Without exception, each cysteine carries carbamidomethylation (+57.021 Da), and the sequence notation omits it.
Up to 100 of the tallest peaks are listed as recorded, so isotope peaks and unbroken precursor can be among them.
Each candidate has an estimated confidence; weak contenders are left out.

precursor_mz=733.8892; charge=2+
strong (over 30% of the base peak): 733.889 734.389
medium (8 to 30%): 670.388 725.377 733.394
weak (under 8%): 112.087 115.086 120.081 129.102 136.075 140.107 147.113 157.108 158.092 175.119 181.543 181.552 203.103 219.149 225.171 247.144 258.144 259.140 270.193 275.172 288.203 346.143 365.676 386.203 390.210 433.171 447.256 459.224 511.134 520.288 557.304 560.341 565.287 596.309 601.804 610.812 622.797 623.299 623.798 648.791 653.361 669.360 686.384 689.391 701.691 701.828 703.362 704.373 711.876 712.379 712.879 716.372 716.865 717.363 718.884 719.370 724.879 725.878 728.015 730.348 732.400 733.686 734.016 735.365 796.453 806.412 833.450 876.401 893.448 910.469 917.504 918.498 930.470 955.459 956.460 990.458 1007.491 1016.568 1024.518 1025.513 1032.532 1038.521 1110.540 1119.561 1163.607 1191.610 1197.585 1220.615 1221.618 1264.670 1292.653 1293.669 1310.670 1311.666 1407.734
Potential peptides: {"RLSYNTASNK(+56.03)TR": "fairly high"}
Modifications: propionylation on K10; Elemental formula: C61H103N21O21; Calculated mass: 1465.7637 Da; Matched intensity: 70%; Cleavages seen: 9 of 11; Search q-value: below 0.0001; Protein match: Large ribosomal subunit protein eL34 (RPL34, P49207); Residues whose order the peaks leave open: S3-Y4, T6-A7
Peak assignments: y1 (175.119), y7 (833.450), y10 (1197.585), y11 (1310.670), b2 (270.193), b4 (520.288), b7 (806.412), b8 (893.448), b9 (1007.491), b10 (1191.610), b10^2 (596.309), b11 (1292.653), y1-H2O (157.108), y1-NH3 (158.092), y2-NH3 (259.140), y4-NH3 (557.304), y8-NH3 (930.470), b9-NH3 (990.458), a11 (1264.670), p-H2O^2 (724.879), p-NH3^2 (725.377), p^2 (733.889), SNK(+56.03) internal (386.203), Imm-R-NH3 (112.087), Imm-Y (136.075), p-NH3^2+i (725.878), p^2+i (734.389), y11+i (1311.666)

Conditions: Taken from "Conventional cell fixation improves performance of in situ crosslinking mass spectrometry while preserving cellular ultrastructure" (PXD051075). Species listed for the study: Escherichia coli and Homo sapiens. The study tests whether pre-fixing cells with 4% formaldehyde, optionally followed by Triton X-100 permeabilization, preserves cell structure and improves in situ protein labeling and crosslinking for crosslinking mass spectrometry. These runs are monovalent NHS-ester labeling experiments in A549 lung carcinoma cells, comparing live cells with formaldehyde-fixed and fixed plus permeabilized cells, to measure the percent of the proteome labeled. Recorded for this sample: strain: A549; material: cells; treatment: 4% formaldehyde fixation; dose: 1 mM labeling reagent; time: 30 min labeling; medium: Ham's F-12K with 10% FBS. The protease used was trypsin. MS instrument: Orbitrap Eclipse | fragmentation: HCD.